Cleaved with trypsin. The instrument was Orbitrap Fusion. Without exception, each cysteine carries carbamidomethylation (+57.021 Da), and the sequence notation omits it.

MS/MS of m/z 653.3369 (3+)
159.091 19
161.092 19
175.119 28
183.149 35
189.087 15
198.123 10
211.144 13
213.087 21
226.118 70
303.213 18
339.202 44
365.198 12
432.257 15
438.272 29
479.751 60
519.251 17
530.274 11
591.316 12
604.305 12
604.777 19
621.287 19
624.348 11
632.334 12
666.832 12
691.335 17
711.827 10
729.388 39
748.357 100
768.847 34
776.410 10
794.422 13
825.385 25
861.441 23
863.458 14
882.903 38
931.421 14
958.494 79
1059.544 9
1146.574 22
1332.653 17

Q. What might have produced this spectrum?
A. STPQLVWSTPIGSGDEKR
Match confidence: secure
Also possible: none found

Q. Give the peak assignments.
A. y(1) at 175.12; y(2) at 303.21; y(3) at 432.26; y(5) at 604.31; y(6) at 691.34; y(7) at 748.36; y(8) at 861.44; y(9) at 958.49; y(9)^2 at 479.75; y(10) at 1059.54; y(10)^2 at 530.27; y(11) at 1146.57; y(12) at 1332.65; y(12)^2 at 666.83; b(2) at 189.09; b(7)-H2O at 794.42; a(2) at 161.09; internal-PI-CO at 183.15; internal-PQ-CO at 198.12; internal-PI at 211.14; internal-PQ at 226.12; internal-PQL at 339.20; internal-PQLV at 438.27; internal-PQLVW at 624.35; immonium W at 159.09

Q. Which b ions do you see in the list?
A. b2.